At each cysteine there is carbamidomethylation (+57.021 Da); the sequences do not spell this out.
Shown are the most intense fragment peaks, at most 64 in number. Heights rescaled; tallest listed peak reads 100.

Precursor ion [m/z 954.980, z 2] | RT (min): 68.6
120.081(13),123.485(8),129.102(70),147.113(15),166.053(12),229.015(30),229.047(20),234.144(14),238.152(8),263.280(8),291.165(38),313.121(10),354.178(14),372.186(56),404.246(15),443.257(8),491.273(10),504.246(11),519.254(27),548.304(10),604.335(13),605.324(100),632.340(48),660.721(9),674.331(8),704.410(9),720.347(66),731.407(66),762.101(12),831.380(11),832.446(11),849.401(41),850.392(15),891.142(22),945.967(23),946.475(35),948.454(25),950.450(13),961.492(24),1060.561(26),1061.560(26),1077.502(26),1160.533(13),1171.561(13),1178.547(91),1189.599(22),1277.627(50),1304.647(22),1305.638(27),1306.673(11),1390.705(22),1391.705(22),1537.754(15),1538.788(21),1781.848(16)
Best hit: KGADFLVTEVEN[+0.9840]GGSLGSK
P(correct): 99%
PTMs: deamidation on N12 | Molecular formula: C82H133N21O31 | Calculated mass: 1907.9476 Da | Cleavages seen: 15 of 18 | Source protein: Pyruvate kinase PKM (PKM, P14618) | Residues: 188-206 | Protein's organism: Homo sapiens | Observed mass: 1907.945 Da
Fragment matches: F immonium (120.081), y1-18 (129.102), y1 (147.113), y2 (234.144), y3 (291.165), b4-18 (354.178), b4 (372.186), y4 (404.246), y5 (491.273), b5 (519.254), y6 (548.304), y7 (605.324), b6 (632.340), y8 (720.347), b7 (731.407), y9-18 (831.380), b8 (832.446), y9 (849.401), precursor-18(2+) (945.967), precursor-17(2+) (946.475), y10 (948.454), b9 (961.492), b10 (1060.561), b10+i (1061.560), y11 (1077.502), y12-18 (1160.533), y12 (1178.547), b11 (1189.599), y13 (1277.627), b12 (1304.647), y14 (1390.705), y14+i (1391.705), y15 (1537.754)

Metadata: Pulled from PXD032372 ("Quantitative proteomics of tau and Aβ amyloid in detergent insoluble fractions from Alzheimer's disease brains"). Derived from Homo sapiens. Sample details: material: frontal cortex; clinical group: Alzheimer's disease. Proteins were cut into peptides with Lys-N. Fragmentation by HCD; spectra measured on Orbitrap Eclipse.